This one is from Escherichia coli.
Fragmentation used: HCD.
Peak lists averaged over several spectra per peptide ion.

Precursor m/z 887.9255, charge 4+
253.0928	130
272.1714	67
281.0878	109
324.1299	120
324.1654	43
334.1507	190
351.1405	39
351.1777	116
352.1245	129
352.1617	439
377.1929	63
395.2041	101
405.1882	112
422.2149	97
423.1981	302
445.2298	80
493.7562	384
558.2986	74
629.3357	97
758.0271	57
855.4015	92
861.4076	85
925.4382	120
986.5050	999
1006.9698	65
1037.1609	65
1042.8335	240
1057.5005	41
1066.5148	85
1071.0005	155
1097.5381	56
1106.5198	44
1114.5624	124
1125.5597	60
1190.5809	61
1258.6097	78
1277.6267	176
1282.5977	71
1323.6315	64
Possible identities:
1. VN[Deamidated]HAPANAQEHEAARPSPQHQYQPPYASAQPR - 0.75
2. VNHAPAN[Deamidated]AQEHEAARPSPQHQYQPPYASAQPR - 0.10
Same sequence; the site is what is uncertain.
Protein's organism: Escherichia coli
Peak assignments for the first candidate: internal-N[Deamidated]H (253.0928), y2+ (272.1714), internal-N[Deamidated]HA (324.1299), a3+ (324.1654), b3-H2O+ (334.1507), b3+ (352.1617), internal-HAPA (377.1929), a4+ (395.2041), b4-H2O+ (405.1882), b4+ (423.1981), y8++ (445.2298), y9++ (493.7562), y5+ (558.2986), y6+ (629.3357), b21+++ (758.0271), y9+ (986.5050), y28+++ (1042.8335), y29+++ (1066.5148), y10-NH3+ (1097.5381), y10+ (1114.5624), y20++ (1125.5597), y22++ (1258.6097), y11+ (1277.6267)